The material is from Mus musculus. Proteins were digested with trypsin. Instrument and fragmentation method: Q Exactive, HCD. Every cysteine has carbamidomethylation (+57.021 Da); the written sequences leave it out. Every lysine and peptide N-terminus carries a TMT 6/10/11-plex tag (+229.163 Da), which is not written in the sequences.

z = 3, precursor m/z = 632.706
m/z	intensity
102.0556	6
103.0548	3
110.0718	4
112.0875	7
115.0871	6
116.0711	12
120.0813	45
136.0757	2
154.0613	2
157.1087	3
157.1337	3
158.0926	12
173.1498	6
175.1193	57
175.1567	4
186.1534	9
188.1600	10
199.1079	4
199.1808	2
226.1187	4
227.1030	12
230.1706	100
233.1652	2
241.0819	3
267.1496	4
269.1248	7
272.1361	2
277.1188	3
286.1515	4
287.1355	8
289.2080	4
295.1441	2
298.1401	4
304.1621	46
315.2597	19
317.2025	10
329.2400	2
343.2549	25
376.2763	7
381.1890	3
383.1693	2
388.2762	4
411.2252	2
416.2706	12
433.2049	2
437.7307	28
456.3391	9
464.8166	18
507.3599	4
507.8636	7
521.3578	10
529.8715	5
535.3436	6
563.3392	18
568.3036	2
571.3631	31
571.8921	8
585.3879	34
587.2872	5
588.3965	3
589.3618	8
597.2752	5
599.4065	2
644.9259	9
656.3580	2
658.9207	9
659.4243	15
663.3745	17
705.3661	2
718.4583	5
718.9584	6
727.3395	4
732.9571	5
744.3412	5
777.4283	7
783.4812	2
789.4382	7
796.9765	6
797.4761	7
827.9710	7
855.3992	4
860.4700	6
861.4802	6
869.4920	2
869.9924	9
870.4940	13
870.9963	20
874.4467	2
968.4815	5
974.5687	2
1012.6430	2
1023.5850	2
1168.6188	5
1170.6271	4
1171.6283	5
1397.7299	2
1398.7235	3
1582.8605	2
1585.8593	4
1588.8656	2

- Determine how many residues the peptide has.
  Number of residues: 11.

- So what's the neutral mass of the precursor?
  It is 1895.096 Da, since (m/z − 1.00728) × 3 gives that value.

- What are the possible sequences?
  ILDKLQFFEER (confident, 99%)

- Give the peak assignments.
  102.06: E immonium
112.09: R-NH3 immonium
120.08: F immonium
157.11: y1-H2O
158.09: y1-NH3
175.12: y1
230.17: tag ion
267.15: internal FF-CO
277.12: internal FE
286.15: y2-H2O
287.14: y2-NH3
295.14: internal FF
304.16: y2
315.26: a1
343.25: b1
433.20: y3
456.34: b2
464.82: b4(2+)
521.36: b5(2+)
571.36: b3
585.39: b6(2+)
599.41: internal KLQ
658.92: b7(2+)
663.37: y8(2+)
727.34: y5
777.43: y10(2+)
796.98: b9(2+)
797.48: b9(2+) 13C
855.40: y6
968.48: y7

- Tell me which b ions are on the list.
  b1, b2, b3, b4, b5, b6, b7 and b9.

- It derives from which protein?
  Striated muscle-specific serine/threonine-protein kinase (Speg, Q62407), residues 404 to 414.

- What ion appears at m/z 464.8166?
  Peak at m/z 464.8166, assigned b4(2+): the first 4 residues (ILDK), charge 2+.